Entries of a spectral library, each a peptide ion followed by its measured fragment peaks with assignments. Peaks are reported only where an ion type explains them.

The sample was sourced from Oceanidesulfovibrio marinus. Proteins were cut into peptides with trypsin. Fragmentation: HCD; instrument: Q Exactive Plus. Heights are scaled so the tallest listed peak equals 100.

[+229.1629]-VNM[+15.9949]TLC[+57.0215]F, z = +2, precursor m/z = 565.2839
104.053; 5 [immonium M]
120.081; 100 [immonium F]
133.043; 75 [immonium C(cam)]
166.086; 32 [y1]
230.170; 53 [intact tag]
301.243; 12 [a1]
308.106; 32 [y2-H2O]
326.116; 77 [y2]
329.238; 34 [b1]
443.281; 19 [b2]
526.318; 4 [b3-CH4SO]
590.316; 19 [b3]
627.365; 20 [b4-CH4SO]
663.369; 9 [a4]
673.353; 15 [b4-H2O]
691.363; 64 [b4]
740.449; 20 [b5-CH4SO]
776.453; 18 [a5]
804.448; 32 [b5]
964.479; 6 [b6]
Match probability: 0.99

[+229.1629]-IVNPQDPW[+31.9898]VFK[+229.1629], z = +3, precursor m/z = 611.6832
120.081; 49 [immonium F]
159.092; 10 [immonium W]
230.170; 47 [intact tag]
315.258; 11 [a1]
341.145; 24 [int PQD]
343.254; 29 [b1]
358.265; 7 [y1-H2O]
376.275; 58 [y1]
415.196; 8 [int PW[+31.9898]V]
431.156; 7 [int DPW[+31.9898]]
442.322; 31 [b2]
469.270; 26 [y5²⁺]
523.343; 73 [y2]
528.371; 6 [a3]
556.365; 74 [b3]
622.412; 32 [y3]
781.478; 11 [b5]
840.482; 11 [y4]
896.503; 31 [b6]
920.503; 100 [y5-NH3]
937.534; 30 [y5]
1052.556; 7 [y6]
Match probability: 0.90

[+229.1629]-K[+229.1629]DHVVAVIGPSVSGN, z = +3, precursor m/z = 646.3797
110.071; 11 [immonium H]
133.061; 57 [y1]
145.061; 5 [int SG]
155.081; 2 [int GP]
157.097; 4 [int PS-CO]
167.081; 11 [int PS-H2O]
173.055; 20 [y2-NH3]
185.092; 4 [int PS]
187.108; 4 [int SV]
190.082; 23 [y2]
224.102; 16 [int GPS-H2O]
230.170; 19 [intact tag]
242.113; 3 [int GPS]
260.087; 3 [y3-NH3]
277.114; 24 [y3]
351.731; 8 [b2²⁺]
371.192; 3 [int PSVS]
376.182; 4 [y4]
420.260; 7 [b3²⁺]
469.793; 15 [b4²⁺]
519.328; 21 [b5²⁺]
554.847; 78 [b6²⁺]
560.269; 2 [y6]
604.381; 100 [b7²⁺]
617.289; 3 [y7]
660.923; 59 [b8²⁺]
689.434; 45 [b9²⁺]
702.456; 5 [b2]
772.470; 22 [b11-H2O²⁺]
781.476; 5 [b11²⁺]
822.005; 4 [b12-H2O²⁺]
839.515; 2 [b3]
1207.754; 3 [b7]
Match probability: 0.99

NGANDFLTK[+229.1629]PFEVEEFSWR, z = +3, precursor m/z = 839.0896
120.081; 22 [immonium F]
144.077; 9 [a2]
172.072; 46 [b2]
175.119; 13 [y1]
215.114; 9 [a3]
217.133; 8 [int PF-CO]
225.098; 6 [b3-H2O]
226.082; 19 [b3-NH3]
230.077; 11 [int ND]
230.170; 84 [intact tag]
243.109; 46 [b3]
245.128; 7 [int PF]
263.101; 5 [int DF]
301.114; 3 [int AND]
339.140; 4 [b4-H2O]
340.126; 6 [b4-NH3]
357.152; 8 [b4]
358.135; 5 [int GAND]
361.197; 3 [y2]
374.171; 12 [int PFE]
377.145; 8 [int NDF]
441.302; 36 [int TK[+229.1629]-H2O]
448.230; 8 [y3]
454.166; 5 [b5-H2O]
455.150; 16 [b5-NH3]
459.312; 18 [int TK[+229.1629]]
472.177; 9 [b5]
554.385; 12 [int LTK[+229.1629]-H2O]
572.398; 13 [int LTK[+229.1629]]
587.313; 5 [b9-NH3²⁺]
595.298; 12 [y4]
601.235; 4 [b6-H2O]
602.219; 8 [b6-NH3]
719.465; 8 [int FLTK[+229.1629]]
724.340; 14 [y5]
841.940; 24 [y11²⁺]
853.386; 11 [y6]
892.465; 31 [y12²⁺]
949.007; 28 [y13²⁺]
952.452; 13 [y7]
1022.541; 20 [y14²⁺]
1023.044; 28 [y14²⁺ iso1]
1080.056; 13 [y15²⁺]
1081.491; 9 [y8]
1128.563; 4 [y16-NH3²⁺]
1137.077; 20 [y16²⁺]
1172.597; 5 [y17²⁺]
1228.554; 6 [y9]
1308.590; 4 [y10-NH3]
1325.616; 100 [y10]
Match probability: 0.99